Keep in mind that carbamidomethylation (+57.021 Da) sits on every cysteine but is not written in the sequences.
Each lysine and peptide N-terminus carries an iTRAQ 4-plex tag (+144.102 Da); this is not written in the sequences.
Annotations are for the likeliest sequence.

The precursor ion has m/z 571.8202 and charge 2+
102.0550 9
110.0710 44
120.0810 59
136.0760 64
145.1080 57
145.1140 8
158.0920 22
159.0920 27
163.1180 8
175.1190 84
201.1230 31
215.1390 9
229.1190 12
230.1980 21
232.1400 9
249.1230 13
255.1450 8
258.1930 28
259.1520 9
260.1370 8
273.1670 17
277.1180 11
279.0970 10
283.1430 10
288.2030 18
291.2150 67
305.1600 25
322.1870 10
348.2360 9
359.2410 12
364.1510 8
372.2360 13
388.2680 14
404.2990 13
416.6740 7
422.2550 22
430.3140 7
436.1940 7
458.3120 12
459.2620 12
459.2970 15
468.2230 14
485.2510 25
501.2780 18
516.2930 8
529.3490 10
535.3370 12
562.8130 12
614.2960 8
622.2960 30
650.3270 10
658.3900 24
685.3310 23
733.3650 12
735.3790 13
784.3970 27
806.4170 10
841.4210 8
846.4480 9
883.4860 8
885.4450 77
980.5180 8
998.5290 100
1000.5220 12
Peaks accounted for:
ion	m/z
y1	175.1190
y7	885.4450
imm Y	136.0760
imm F	120.0810
cleaved tag	145.1080
internal TV	201.1230
b1	258.1930
y6	784.3970
y3	485.2510
y2-NH3	305.1600
b5	658.3900
y5	685.3310
y1-NH3	158.0920
a1	230.1980
y3-NH3	468.2230
b2	359.2410
b3	458.3120
precursor-H2O^2	562.8130
b4	529.3490
y2	322.1870
imm E	102.0550
internal AEY	364.1510
y4	614.2960
a3	430.3140
ID: LTVAEYFR
Estimated probability: 99%
Close rivals: none
Modified residues: only the fixed ones; Chemical formula: C51[13C]3H83N12[15N]O14; Calculated mass: 1141.6253 Da; Precursor mass error: +0.4 ppm; Source protein: ATP synthase F(1) complex catalytic subunit beta, mitochondrial (Atp5f1b, P56480); Position in protein: 287-294; Observed mass: 1141.626 Da; Order not shown by the fragments: none

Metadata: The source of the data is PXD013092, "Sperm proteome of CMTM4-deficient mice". Species of origin: Mus musculus. The sample: material: sperm; itraq mix: Cmtm4 knockout and wild type. Digest: trypsin. These spectra were measured on Q Exactive.